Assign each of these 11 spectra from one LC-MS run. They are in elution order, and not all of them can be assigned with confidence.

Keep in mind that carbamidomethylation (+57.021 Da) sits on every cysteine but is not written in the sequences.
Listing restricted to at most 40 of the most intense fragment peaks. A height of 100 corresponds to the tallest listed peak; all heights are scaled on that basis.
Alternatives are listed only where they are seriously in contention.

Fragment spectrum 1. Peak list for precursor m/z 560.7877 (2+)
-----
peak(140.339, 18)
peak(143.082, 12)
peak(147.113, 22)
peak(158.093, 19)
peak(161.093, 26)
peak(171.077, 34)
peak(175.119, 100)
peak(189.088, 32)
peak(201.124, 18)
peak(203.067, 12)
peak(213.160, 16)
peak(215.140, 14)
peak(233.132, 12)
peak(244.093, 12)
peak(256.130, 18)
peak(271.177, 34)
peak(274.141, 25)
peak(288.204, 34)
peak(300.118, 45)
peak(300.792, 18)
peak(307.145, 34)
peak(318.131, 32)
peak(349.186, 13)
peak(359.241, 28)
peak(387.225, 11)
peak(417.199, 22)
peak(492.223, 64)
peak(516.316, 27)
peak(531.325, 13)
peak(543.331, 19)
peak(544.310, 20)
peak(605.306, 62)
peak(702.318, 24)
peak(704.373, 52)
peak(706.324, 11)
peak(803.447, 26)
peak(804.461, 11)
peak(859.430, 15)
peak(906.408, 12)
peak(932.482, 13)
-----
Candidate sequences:
#1 TSEVVIGQCK (99%)
Calculated mass: 1119.5594 Da; Precursor mass error: +1.3 ppm; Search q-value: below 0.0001; Species: Rattus norvegicus
Ion assignments: 147.113: y1+ | 161.093: a2+ | 171.077: b2-H2O+ | 189.088: b2+ | 213.160: VI internal | 300.118: b3-H2O+ | 307.145: y2+ | 318.131: b3+ | 417.199: b4+ | 492.223: y4+ | 605.306: y5+ | 704.373: y6+ | 803.447: y7+ | 932.482: y8+

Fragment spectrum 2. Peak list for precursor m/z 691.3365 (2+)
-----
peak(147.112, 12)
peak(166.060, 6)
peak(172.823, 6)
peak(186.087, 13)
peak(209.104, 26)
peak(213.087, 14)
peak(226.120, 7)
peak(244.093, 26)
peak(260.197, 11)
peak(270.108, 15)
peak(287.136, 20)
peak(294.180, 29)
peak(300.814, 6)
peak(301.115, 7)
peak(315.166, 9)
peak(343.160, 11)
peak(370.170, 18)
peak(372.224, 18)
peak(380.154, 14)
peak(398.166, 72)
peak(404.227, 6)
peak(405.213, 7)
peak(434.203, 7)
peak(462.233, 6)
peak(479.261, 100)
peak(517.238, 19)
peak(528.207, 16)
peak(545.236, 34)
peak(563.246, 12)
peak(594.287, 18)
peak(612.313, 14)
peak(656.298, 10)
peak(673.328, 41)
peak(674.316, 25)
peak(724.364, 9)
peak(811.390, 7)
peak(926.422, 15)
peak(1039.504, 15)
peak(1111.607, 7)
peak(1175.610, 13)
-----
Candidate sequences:
#1 GGEVLDSPHDDIK (90%)
Calculated mass: 1380.6521 Da; Precursor mass error: +4.6 ppm; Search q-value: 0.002; Species: Rattus norvegicus
Ion assignments: 147.112: y1+ | 244.093: b3+ | 260.197: y2+ | 315.166: a4+ | 343.160: b4+ | 724.364: y6+ | 811.390: y7+ | 926.422: y8+ | 1039.504: y9+

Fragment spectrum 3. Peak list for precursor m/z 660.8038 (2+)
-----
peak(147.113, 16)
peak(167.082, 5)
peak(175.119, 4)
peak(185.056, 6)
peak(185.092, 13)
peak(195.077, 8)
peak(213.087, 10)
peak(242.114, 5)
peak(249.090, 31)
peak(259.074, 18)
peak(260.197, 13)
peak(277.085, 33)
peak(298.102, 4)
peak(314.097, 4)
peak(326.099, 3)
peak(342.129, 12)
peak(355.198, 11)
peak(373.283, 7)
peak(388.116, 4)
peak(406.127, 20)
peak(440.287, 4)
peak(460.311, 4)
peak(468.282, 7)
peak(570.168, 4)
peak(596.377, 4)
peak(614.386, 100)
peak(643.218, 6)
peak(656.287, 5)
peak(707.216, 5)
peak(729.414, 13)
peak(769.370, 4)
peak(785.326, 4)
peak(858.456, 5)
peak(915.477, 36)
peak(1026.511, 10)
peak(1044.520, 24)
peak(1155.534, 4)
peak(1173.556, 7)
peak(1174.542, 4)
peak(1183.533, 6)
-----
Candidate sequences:
#1 M(ox)EEGEDPGSLIK (99%)
Calculated mass: 1319.5915 Da; Precursor mass error: +1.2 ppm; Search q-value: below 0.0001; Species: Rattus norvegicus
Ion assignments: 147.113: y1+ | 213.087: b2-CH4SO+ | 242.114: PGS internal | 249.090: a2+ | 259.074: b2-H2O+ | 260.197: y2+ | 277.085: b2+ | 342.129: b3-CH4SO+ | 355.198: PGSL internal | 373.283: y3+ | 388.116: b3-H2O+ | 406.127: b3+ | 460.311: y4+ | 468.282: PGSLI internal | 596.377: y6-H2O+ | 614.386: y6+ | 643.218: b6-CH4SO+ | 707.216: b6+ | 729.414: y7+ | 858.456: y8+ | 915.477: y9+ | 1026.511: y10-H2O+ | 1044.520: y10+ | 1173.556: y11+

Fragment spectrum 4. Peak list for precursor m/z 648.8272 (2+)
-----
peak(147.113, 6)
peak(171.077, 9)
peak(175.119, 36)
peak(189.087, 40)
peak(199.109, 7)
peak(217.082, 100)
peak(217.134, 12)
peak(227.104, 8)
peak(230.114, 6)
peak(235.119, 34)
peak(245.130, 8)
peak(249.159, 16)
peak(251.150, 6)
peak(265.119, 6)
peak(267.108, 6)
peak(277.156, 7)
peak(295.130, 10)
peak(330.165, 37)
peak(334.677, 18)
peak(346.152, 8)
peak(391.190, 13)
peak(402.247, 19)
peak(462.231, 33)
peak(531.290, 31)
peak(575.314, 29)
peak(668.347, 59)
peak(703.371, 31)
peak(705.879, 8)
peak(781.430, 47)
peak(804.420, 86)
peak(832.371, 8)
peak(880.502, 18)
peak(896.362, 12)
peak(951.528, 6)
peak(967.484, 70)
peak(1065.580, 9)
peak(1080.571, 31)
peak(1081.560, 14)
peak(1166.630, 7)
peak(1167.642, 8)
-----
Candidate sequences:
#1 SELYTQIASER (99%)
Calculated mass: 1295.6357 Da; Precursor mass error: +3.2 ppm; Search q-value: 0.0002; Species: Rattus norvegicus
Ion assignments: 175.119: y1+ | 189.087: a2+ | 217.082: b2+ | 230.114: TQ internal | 249.159: LY-CO internal | 265.119: YT internal | 277.156: LY internal | 330.165: b3+ | 391.190: y3+ | 462.231: y4+ | 575.314: y5+ | 703.371: y6+ | 804.420: y7+ | 967.484: y8+ | 1080.571: y9+

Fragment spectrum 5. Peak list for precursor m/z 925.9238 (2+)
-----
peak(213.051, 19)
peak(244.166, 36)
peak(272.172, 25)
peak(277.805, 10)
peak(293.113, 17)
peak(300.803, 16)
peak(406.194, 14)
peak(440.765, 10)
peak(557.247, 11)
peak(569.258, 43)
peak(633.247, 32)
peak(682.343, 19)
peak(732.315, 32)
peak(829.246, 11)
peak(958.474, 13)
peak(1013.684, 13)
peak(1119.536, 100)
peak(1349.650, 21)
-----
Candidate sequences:
#1 YNSHMVPEDGSLTCLK (60%)
#2 something else (40%)
Ion assignments: 633.247: b5+ | 732.315: b6+ | 1119.536: y10+ | 1349.650: y12+

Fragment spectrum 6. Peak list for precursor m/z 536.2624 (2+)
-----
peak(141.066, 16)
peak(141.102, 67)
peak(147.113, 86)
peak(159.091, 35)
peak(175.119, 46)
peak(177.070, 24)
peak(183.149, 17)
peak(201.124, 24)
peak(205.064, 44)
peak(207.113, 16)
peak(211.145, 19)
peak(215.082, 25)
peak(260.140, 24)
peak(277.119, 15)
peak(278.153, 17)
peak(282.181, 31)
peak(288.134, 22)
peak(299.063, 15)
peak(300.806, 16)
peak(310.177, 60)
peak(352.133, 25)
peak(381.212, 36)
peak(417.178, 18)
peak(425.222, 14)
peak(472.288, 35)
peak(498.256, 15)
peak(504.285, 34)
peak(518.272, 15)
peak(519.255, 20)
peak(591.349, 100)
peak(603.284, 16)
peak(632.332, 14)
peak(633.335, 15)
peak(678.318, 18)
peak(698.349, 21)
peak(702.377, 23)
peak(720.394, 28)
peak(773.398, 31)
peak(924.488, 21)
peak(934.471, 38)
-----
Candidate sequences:
#1 M(ox)GFEPLAYK (99%)
Calculated mass: 1070.5107 Da; Precursor mass error: -0.4 ppm; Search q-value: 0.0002; Species: Rattus norvegicus
Ion assignments: 141.066: b2-CH4SO+ | 147.113: y1+ | 177.070: a2+ | 205.064: b2+ | 282.181: PLA internal | 288.134: b3-CH4SO+ | 310.177: y2+ | 352.133: b3+ | 381.212: y3+ | 417.178: b4-CH4SO+ | 591.349: y5+ | 698.349: b7-CH4SO+ | 702.377: y6-H2O+ | 720.394: y6+ | 924.488: y8+

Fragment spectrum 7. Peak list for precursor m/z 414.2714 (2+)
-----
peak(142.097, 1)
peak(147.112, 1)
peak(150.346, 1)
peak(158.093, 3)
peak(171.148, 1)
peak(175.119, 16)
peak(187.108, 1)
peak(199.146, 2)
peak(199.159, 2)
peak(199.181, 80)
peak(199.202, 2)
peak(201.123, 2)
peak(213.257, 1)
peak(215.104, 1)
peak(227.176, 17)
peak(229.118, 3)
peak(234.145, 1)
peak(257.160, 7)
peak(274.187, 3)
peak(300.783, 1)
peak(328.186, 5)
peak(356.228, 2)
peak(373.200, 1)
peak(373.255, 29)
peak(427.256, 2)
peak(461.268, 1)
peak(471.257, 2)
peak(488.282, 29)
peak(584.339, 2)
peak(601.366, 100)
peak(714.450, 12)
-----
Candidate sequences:
#1 LIIDVVR (99%)
Calculated mass: 826.5276 Da; Precursor mass error: +0.7 ppm; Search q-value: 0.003; Species: Rattus norvegicus
Ion assignments: 158.093: y1-NH3+ | 175.119: y1+ | 187.108: DV-CO internal | 199.181: a2+ | 201.123: ID-CO internal | 215.104: DV internal | 227.176: b2+ | 229.118: ID internal | 257.160: y2-NH3+ | 274.187: y2+ | 328.186: IDV internal | 356.228: y3-NH3+ | 373.255: y3+ | 427.256: IDVV internal | 471.257: y4-NH3+ | 488.282: y4+ | 584.339: y5-NH3+ | 601.366: y5+ | 714.450: y6+

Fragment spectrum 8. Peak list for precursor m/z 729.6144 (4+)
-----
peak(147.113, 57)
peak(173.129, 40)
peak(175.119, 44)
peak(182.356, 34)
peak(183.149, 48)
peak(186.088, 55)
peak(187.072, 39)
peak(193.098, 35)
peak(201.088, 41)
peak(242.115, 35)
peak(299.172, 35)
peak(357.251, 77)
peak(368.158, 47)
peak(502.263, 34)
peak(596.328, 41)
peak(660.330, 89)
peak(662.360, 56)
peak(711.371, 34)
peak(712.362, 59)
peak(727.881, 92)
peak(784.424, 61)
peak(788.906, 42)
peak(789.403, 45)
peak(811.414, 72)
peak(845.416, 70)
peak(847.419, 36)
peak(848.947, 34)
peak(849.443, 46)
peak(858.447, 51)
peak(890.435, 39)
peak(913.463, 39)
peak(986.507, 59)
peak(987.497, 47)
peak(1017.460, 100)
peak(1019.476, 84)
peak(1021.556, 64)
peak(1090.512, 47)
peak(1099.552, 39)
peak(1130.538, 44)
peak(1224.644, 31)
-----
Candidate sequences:
#1 KLNFNSEGEAEELMVDNWRPAQPLK (90%)
Calculated mass: 2914.4283 Da; Precursor mass error: +0.1 ppm; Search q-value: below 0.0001; Species: Rattus norvegicus
Ion assignments: 147.113: y1+ | 357.251: y3+ | 662.360: y11++ | 727.881: y12++ | 784.424: y13++ | 848.947: y14++ | 849.443: y14++ iso1 | 890.435: b8+ | 913.463: y15++ | 1019.476: b9+ | 1090.512: b10+ | 1224.644: y10+

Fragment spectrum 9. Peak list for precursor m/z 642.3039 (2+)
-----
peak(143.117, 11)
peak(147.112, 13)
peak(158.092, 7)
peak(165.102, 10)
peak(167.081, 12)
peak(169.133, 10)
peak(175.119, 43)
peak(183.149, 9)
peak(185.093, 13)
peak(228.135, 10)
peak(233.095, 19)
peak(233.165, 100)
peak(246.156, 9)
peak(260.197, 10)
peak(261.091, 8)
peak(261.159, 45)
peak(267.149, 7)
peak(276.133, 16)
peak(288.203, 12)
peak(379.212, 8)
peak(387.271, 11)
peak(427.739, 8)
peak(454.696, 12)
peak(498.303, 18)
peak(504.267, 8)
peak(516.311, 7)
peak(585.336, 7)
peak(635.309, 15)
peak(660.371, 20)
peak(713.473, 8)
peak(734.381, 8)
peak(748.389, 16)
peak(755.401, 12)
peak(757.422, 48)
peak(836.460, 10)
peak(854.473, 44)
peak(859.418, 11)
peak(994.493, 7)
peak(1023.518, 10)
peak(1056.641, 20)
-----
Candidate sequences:
#1 EMFQIMDEIK (99%)
Calculated mass: 1282.5937 Da; Precursor mass error: -0.4 ppm; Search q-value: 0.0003; Species: Rattus norvegicus
Ion assignments: 147.112: y1+ | 233.095: a2+ | 260.197: y2+ | 261.091: b2+ | 504.267: y4+ | 635.309: y5+ | 748.389: y6+ | 859.418: y7-NH3+ | 1023.518: y8+

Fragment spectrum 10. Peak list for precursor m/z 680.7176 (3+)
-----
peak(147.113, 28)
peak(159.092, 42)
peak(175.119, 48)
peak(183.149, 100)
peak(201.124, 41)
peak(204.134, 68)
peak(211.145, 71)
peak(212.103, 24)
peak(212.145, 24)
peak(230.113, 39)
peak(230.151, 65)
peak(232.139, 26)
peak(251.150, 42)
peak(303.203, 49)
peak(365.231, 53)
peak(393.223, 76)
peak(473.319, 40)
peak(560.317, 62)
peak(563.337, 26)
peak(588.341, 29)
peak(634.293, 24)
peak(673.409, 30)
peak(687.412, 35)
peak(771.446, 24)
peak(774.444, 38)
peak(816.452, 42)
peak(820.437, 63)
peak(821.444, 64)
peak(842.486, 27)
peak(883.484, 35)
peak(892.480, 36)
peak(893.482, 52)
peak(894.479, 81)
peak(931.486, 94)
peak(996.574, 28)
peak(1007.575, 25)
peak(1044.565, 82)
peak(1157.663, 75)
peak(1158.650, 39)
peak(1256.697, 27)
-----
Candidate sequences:
#1 TKTENPLVLIDEVDKIGR (99%)
Calculated mass: 2039.1263 Da; Precursor mass error: +2.3 ppm; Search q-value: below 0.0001; Species: Rattus norvegicus
Ion assignments: 175.119: y1+ | 230.151: b2+ | 232.139: y2+ | 303.203: a3+ | 473.319: y4+ | 588.341: y5+ | 687.412: y6+ | 816.452: y7+ | 883.484: b8+ | 931.486: y8+ | 996.574: b9+ | 1044.565: y9+ | 1157.663: y10+ | 1256.697: y11+

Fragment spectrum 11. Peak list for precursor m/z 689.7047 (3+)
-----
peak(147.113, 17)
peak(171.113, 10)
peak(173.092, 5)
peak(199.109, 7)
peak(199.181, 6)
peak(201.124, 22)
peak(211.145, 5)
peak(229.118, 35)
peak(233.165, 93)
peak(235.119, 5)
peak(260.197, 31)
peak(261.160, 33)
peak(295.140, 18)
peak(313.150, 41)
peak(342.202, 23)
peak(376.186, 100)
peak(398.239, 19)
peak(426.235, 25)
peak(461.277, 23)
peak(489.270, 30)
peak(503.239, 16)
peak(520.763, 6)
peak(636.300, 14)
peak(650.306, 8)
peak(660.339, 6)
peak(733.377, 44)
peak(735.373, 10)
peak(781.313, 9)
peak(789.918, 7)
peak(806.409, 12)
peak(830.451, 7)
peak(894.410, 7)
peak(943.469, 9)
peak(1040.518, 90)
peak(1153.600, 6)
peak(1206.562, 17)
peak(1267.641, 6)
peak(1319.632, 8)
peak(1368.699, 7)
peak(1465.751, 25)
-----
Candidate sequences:
#1 FIDLIPTNLPHAVTCDIK (99%)
Calculated mass: 2066.0870 Da; Precursor mass error: +2.5 ppm; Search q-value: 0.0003
Ion assignments: 147.113: y1+ | 171.113: AV internal | 199.109: PT internal | 201.124: VT internal | 211.145: IP internal | 229.118: ID internal | 233.165: a2+ | 235.119: PH internal | 260.197: y2+ | 261.160: b2+ | 295.140: PTN-H2O internal | 313.150: PTN internal | 342.202: IDL internal | 376.186: b3+ | 426.235: IPTN internal | 461.277: a4+ | 489.270: b4+ | 520.763: y9++ | 636.300: y5+ | 733.377: y13++ | 735.373: y6+ | 789.918: y14++ | 806.409: y7+ | 943.469: y8+ | 1040.518: y9+ | 1153.600: y10+ | 1267.641: y11+ | 1368.699: y12+ | 1465.751: y13+

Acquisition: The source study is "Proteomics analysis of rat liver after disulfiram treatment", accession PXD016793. In terms of species, the sample is from Rattus norvegicus. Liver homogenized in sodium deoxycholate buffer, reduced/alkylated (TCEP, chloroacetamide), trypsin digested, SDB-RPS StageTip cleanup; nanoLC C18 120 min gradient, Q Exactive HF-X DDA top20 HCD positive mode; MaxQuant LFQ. Recorded for this sample: strain: Sprague-Dawley; material: liver; treatment: none (standard diet alone); dose: 0 mg/kg body weight; medium: standard diet; time: 12 weeks. Protease for the digest: trypsin. The experiment used HCD for fragmentation.